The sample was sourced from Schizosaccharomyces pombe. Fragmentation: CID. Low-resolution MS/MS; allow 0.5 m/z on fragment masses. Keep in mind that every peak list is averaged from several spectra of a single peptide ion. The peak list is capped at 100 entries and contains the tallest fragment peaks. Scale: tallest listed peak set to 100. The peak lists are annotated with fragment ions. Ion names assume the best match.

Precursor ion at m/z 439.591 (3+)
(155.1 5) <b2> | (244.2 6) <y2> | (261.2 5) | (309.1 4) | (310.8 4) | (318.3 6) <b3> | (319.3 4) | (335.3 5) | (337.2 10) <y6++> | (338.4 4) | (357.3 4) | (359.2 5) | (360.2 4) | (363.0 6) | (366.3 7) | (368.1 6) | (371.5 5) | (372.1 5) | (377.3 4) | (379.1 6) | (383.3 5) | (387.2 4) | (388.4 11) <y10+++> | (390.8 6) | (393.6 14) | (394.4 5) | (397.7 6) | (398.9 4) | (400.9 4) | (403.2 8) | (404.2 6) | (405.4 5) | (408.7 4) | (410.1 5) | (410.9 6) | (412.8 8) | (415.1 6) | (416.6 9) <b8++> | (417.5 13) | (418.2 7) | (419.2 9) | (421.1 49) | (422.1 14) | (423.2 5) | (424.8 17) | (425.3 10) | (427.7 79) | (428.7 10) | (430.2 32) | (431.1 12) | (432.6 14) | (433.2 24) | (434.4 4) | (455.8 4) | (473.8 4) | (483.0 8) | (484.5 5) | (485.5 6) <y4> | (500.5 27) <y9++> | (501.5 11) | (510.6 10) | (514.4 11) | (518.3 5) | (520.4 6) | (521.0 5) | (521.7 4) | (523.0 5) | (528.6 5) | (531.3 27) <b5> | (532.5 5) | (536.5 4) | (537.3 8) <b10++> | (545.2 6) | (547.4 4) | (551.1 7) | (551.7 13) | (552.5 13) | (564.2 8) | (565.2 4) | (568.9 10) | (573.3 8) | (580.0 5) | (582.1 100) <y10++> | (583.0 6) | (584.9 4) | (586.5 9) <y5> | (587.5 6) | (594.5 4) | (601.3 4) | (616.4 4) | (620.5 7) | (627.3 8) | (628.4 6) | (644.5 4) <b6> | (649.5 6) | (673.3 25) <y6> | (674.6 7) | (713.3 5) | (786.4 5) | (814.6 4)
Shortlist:
1. GPYNVLSTIKPK - 0.99
Mods: none | Calculated monoisotopic mass: 1315.7500 Da | Share of listed intensity explained: 26% | Organism: Schizosaccharomyces pombe